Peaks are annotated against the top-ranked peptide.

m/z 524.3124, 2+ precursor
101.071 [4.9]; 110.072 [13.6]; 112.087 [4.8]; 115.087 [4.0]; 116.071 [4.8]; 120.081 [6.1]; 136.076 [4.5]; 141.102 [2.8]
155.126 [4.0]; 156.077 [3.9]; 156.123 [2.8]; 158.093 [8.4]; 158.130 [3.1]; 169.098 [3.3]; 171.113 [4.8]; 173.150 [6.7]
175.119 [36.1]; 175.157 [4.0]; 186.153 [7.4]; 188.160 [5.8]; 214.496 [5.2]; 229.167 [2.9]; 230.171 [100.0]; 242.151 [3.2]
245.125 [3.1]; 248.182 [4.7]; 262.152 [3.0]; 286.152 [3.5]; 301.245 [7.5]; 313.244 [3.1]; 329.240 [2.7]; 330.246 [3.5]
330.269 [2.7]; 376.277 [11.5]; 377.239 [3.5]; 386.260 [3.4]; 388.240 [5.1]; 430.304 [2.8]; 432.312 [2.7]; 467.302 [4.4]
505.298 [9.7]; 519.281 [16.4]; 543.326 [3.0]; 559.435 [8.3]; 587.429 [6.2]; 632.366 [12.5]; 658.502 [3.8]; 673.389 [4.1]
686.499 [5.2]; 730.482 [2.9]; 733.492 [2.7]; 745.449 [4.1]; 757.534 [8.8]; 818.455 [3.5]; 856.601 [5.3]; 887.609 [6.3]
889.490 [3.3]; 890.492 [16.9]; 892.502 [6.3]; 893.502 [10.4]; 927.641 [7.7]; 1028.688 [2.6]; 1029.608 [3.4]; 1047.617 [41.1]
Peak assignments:
m/z 230.171: cleaved tag
m/z 1047.617: prec
m/z 175.119: y1
m/z 519.281: b3
m/z 632.366: b4
m/z 158.093: y1-NH3
m/z 388.240: b2
m/z 101.071: imm Q
m/z 112.087: imm R-NH3
m/z 745.449: b5
m/z 286.152: y2-NH3
Call: (+229.16)-SAMILQR (confidence 45%) or (+229.16)-SAMLLQR (confidence 45%)
These differ only by I and L, which have the same mass.
Observed mass: 1046.610 Da

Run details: Origin (species): Homo sapiens. Recorded for this sample: strain: iPSC line with NKX2-1 GFP and SFTPC tdTomato reporters; material: iPSC-derived alveolar epithelial type 2 cells; genotype: doxycycline-inducible KRAS G12D in AAVS1; extract: whole proteome; tmt mix: doxycycline vs vehicle. Enzyme: trypsin. Instrument of acquisition: Q Exactive HF-X. Charge deconvolution was applied to those fragments whose charge was readable.